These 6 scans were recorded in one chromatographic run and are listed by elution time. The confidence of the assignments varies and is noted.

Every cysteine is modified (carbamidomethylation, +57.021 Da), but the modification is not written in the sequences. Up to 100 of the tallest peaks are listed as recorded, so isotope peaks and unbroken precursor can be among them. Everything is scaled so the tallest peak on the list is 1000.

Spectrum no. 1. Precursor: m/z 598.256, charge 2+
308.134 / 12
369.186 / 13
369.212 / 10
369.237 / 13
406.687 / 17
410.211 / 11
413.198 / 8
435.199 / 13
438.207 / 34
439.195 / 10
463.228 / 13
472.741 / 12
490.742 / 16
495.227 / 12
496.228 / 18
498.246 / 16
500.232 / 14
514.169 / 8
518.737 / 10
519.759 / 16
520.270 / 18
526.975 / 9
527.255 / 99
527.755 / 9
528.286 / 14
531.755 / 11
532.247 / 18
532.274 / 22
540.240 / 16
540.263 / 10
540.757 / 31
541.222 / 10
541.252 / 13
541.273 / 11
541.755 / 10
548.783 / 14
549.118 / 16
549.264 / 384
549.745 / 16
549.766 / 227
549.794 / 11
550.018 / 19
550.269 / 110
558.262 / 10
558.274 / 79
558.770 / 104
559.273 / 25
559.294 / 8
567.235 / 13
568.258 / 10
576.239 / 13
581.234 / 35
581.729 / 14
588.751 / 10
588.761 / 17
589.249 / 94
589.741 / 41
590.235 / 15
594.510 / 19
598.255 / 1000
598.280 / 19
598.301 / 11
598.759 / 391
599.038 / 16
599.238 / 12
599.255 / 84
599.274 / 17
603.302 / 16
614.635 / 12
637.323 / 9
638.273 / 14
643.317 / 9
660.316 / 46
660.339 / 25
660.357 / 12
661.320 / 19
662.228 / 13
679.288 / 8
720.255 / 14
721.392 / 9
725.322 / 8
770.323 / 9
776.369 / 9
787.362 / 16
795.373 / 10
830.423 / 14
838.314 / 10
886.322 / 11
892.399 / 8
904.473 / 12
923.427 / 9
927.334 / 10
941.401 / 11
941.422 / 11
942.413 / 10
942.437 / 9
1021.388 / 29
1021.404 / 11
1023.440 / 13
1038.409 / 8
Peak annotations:
549.264	prec-H3PO4++
549.766	prec-H3PO4++ isotope
550.269	prec-H3PO4++ 2nd isotope
589.249	prec-H2O++
660.316	y6
589.741	prec-NH3++
438.207	b4-H3PO4
1021.388	b9
661.320	y6 isotope
603.302	y5
662.228	b6-H2O
369.186	b3
495.227	b5-H3PO4
923.427	b9-H3PO4
Assignment: (-17.03)-QRTS(+79.97)GSGFHR (prob. 0.90)
Share of listed intensity explained: 27% | Bond coverage: 4 of 9 | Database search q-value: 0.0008 | Protein match: Pre-mRNA-splicing regulator WTAP (WTAP, Q15007) | Protein's organism: Homo sapiens

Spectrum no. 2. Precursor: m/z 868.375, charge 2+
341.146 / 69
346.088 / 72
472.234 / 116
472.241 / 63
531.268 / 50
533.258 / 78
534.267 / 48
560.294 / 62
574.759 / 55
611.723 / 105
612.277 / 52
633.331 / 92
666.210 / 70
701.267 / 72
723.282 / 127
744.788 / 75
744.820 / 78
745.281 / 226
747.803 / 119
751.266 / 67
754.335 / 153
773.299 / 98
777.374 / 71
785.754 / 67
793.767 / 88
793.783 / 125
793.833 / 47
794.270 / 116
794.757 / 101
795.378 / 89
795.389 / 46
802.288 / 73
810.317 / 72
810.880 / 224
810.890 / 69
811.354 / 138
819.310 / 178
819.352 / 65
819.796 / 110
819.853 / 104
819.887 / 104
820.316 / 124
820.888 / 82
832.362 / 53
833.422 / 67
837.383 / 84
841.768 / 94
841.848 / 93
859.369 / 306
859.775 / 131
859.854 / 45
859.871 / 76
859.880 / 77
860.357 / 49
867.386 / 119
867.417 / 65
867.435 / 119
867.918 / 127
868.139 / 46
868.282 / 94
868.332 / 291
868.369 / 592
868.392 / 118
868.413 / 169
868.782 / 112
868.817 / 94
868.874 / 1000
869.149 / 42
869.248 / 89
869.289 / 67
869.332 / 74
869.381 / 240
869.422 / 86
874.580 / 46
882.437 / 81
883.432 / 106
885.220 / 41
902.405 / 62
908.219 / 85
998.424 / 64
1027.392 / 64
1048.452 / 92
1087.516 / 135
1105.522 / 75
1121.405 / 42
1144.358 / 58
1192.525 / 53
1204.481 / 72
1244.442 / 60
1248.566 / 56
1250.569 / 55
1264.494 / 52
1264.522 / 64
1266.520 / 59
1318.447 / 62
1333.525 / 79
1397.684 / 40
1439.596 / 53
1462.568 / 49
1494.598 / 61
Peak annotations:
859.369	prec-H2O++
747.803	y12++
533.258	y4
859.871	prec-H2O++ isotope
1105.522	b10-H3PO4
777.374	y6-H2O
1264.522	y10
472.241	b4
1494.598	y12
860.357	prec-NH3++ isotope
534.267	y4 isotope
795.389	y6
859.854	prec-NH3++
Assignment: LQETS(+79.97)SQSYVEEQK (prob. 0.65); alternatively LQETSS(+79.97)QSYVEEQK (prob. 0.15)
These differ only in where the modification sits.
Protein match: Protein KRI1 homolog (KRI1, Q8N9T8) | Protein's organism: Homo sapiens

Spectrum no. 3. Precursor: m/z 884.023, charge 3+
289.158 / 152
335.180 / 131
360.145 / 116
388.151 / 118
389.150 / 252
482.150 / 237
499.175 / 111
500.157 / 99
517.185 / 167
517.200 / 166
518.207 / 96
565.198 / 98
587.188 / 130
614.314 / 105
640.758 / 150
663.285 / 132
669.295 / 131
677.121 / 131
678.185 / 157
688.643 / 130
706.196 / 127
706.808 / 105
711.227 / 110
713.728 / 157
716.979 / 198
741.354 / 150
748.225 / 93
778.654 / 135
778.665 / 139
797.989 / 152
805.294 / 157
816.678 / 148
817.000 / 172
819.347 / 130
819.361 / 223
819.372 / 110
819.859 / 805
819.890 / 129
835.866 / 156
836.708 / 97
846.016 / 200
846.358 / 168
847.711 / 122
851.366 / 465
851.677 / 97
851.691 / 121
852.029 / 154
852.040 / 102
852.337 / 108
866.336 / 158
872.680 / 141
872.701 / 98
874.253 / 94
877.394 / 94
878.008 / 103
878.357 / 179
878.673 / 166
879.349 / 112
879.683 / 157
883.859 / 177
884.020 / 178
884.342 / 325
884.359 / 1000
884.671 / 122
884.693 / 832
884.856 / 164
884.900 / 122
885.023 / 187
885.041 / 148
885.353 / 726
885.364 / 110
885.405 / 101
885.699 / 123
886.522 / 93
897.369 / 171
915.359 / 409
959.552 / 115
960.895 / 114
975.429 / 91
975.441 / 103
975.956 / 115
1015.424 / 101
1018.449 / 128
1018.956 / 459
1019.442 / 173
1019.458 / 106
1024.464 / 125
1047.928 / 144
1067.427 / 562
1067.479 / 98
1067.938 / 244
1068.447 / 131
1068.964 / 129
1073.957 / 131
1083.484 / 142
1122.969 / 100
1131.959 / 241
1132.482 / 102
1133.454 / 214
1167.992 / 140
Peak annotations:
1067.427	y17++
851.366	prec-H3PO4+++
915.359	b9-H3PO4
1067.938	y17++ isotope
1131.959	y18++
819.361	y13++
878.357	prec-NH3+++
884.020	prec+++
517.185	b5
289.158	y2
1068.447	y17++ 2nd isotope
587.188	b6-NH3
1018.449	y17-H3PO4++
388.151	b4
499.175	b5-H2O
878.008	prec-H2O+++
1132.482	b20-H3PO4++
1015.424	y16-NH3++
1122.969	y18-H2O++
500.157	b5-NH3
Assignment: DSGQESES(+79.97)IPEYTAEEEREDNR (prob. 0.50); alternatively DSGQES(+79.97)ESIPEYTAEEEREDNR (prob. 0.10)
These differ only in where the modification sits.

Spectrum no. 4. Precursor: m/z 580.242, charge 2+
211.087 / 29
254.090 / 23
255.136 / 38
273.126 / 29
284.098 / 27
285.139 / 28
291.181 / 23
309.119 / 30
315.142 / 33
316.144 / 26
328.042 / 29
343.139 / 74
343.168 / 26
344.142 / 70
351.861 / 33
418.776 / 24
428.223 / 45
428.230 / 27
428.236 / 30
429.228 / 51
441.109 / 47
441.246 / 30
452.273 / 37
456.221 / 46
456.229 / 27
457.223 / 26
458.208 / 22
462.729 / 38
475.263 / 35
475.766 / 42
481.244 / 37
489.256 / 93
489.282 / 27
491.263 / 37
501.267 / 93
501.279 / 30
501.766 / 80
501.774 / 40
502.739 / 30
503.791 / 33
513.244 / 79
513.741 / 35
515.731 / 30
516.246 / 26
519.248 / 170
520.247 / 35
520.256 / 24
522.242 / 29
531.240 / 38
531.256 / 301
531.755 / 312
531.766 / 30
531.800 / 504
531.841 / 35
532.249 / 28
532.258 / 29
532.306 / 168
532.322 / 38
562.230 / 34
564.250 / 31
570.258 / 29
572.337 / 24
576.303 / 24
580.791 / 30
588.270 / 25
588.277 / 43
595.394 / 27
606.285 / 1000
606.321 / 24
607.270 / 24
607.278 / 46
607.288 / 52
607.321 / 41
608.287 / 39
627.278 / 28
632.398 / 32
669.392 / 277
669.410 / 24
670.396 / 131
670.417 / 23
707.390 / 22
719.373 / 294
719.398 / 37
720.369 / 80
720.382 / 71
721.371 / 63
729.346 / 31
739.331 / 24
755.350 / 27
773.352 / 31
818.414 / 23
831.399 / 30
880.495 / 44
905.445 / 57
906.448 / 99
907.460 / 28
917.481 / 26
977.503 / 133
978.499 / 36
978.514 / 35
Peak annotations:
606.285	y6
531.755	prec-H3PO4++ isotope
531.256	prec-H3PO4++
719.373	y7
519.248	y5
343.139	b3-H3PO4
720.382	y7 isotope
905.445	y8
441.109	b3
456.221	b4-H3PO4
520.247	y5 isotope
773.352	b7-H3PO4
457.223	b4-H3PO4 isotope
588.270	y6-H2O
520.256	y5 isotope
Assignment: SS(+79.97)WLSTEGGR (prob. 0.50); alternatively S(+79.97)SWLSTEGGR (prob. 0.50)
These differ only in where the modification sits.
Protein match: Rab11 family-interacting protein 5 (RAB11FIP5, Q9BXF6) | Protein's organism: Homo sapiens

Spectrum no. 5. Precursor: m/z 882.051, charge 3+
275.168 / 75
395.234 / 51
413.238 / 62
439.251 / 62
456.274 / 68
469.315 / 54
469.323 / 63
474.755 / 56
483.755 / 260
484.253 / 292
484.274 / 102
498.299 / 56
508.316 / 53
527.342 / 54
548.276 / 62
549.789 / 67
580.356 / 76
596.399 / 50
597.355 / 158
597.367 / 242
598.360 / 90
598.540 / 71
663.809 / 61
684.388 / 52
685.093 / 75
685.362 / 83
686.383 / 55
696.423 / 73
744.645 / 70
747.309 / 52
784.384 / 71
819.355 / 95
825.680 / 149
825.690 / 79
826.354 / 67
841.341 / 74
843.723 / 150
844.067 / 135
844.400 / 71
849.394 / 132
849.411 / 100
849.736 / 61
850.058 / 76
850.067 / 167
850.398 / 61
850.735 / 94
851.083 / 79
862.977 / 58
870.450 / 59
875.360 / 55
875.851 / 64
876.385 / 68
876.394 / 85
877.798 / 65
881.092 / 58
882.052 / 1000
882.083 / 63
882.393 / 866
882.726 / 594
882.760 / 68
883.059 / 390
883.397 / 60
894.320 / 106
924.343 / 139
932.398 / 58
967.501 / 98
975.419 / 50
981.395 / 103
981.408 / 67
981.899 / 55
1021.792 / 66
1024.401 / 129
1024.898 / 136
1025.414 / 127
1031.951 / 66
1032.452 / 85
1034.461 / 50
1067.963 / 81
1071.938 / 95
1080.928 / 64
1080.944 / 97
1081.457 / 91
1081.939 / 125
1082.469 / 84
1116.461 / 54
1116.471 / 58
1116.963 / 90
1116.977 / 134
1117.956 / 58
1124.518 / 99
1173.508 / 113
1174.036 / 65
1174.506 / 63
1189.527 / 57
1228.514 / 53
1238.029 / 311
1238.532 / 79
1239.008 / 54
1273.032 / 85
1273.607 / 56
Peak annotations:
882.052	prec+++
882.393	prec+++ isotope
882.726	prec+++ 2nd isotope
883.059	prec+++ 3rd isotope
484.253	y10++ isotope
483.755	y10++
597.355	b6
924.343	y17++
1024.898	y19++ isotope
849.394	prec-H3PO4+++
1024.401	y19++
484.274	b5
1080.944	y20++
1071.938	y20-H2O++
598.360	b6 isotope
1116.963	y21++ isotope
1273.032	y24++
1032.452	y20-H3PO4++ isotope
685.362	y7
275.168	y3
876.385	prec-NH3+++
1031.951	y20-H3PO4++
413.238	b4
548.276	y11++
474.755	y10-H2O++
875.360	y17-H3PO4++
1116.461	y21++
1228.514	y23-H2O++
684.388	b7
395.234	b4-H2O
975.419	y19-H3PO4++
Assignment: VAELALSLS(+79.97)STS(+79.97)DDEPPSSVSHGAK (prob. 0.25); alternatively VAELALSLSS(+79.97)TS(+79.97)DDEPPSSVSHGAK (prob. 0.20); alternatively VAELALSLS(+79.97)S(+79.97)TSDDEPPSSVSHGAK (prob. 0.15); alternatively VAELALSLS(+79.97)ST(+79.97)SDDEPPSSVSHGAK (prob. 0.10)
These differ only in where the modification sits.

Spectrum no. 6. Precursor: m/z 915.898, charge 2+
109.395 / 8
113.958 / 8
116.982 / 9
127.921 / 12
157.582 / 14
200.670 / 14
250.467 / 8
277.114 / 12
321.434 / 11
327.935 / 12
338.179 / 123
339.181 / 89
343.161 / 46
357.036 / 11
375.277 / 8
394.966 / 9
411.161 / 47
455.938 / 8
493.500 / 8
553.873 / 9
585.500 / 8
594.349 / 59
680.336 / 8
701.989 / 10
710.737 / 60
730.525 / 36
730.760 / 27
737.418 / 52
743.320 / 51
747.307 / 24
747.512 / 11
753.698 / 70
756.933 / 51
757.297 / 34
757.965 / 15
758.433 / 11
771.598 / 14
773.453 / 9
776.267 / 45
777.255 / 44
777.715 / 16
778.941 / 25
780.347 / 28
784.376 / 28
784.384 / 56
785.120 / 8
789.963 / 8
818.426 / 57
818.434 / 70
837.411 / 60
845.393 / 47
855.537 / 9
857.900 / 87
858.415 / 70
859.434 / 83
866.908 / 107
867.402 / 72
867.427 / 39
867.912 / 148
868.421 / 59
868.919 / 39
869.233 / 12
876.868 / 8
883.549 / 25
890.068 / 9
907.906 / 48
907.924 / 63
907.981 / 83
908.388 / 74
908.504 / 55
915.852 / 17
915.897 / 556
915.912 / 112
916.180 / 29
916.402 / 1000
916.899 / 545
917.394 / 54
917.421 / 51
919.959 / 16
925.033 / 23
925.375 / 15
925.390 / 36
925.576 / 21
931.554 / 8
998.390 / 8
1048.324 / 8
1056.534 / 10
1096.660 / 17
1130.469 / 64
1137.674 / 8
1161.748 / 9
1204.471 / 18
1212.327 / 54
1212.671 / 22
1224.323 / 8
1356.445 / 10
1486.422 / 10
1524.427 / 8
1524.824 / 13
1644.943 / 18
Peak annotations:
916.402	prec++ isotope
915.897	prec++
916.899	prec++ 2nd isotope
338.179	b3
866.908	prec-H3PO4++
867.402	prec-H3PO4++ isotope
917.394	prec++ 3rd isotope
411.161	y3
776.267	y6
784.376	b6
747.307	y12++
Assignment: SLHPWYGITPTS(+79.97)S(+79.97)PK (prob. 0.40); alternatively SLHPWYGIT(+79.97)PTSS(+79.97)PK (prob. 0.35); alternatively SLHPWYGITPT(+79.97)SS(+79.97)PK (prob. 0.05)
These differ only in where the modification sits.

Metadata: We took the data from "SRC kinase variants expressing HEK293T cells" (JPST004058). The sample material stems from Homo sapiens. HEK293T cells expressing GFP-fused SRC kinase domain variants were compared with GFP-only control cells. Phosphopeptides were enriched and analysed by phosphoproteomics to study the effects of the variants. Digestion enzyme: trypsin.